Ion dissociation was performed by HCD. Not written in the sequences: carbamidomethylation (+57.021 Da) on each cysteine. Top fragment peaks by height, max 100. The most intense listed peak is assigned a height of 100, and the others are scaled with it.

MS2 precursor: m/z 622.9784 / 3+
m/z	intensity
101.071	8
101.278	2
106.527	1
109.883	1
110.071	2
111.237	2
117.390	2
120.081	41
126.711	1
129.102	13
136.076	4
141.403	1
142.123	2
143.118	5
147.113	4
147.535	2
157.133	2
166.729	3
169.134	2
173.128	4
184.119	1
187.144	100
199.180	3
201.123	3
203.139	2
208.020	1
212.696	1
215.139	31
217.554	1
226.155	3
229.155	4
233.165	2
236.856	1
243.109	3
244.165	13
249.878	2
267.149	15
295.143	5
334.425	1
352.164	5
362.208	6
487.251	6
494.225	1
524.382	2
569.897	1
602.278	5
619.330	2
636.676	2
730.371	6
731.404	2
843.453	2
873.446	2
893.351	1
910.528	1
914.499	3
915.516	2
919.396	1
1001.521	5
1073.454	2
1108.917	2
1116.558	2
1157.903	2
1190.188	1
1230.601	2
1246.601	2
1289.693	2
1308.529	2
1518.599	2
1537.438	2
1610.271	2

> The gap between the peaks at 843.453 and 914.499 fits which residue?
Delta = 71.046; match: alanine (A) (residue mass 71.037).

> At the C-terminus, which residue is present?
K = lysine.

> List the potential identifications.
TIFFGANDSALKDENPK
ID confidence: 99%

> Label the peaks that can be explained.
{"Imm-F": 120.081, "y1-H2O": 129.102, "y1": 147.113, "a2": 187.144, "b2": 215.139, "y2-H2O": 226.155, "int(GAN)": 243.109, "y2": 244.165, "int(FF-CO)": 267.149, "int(FF)": 295.143, "int(FFG)": 352.164, "b3": 362.208, "y4": 487.251, "y5": 602.278, "b6-H2O": 619.330, "y6": 730.371, "y7": 843.453, "y8": 914.499, "y9": 1001.521, "y10": 1116.558, "y11": 1230.601}

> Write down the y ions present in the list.
y1, y2, y4, y5, y6, y7, y8, y9, y10 and y11.

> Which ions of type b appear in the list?
b2 and b3.

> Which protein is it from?
Isoamyl acetate-hydrolyzing esterase 1 homolog (IAH1, Q2TAA2), residues 83 to 99.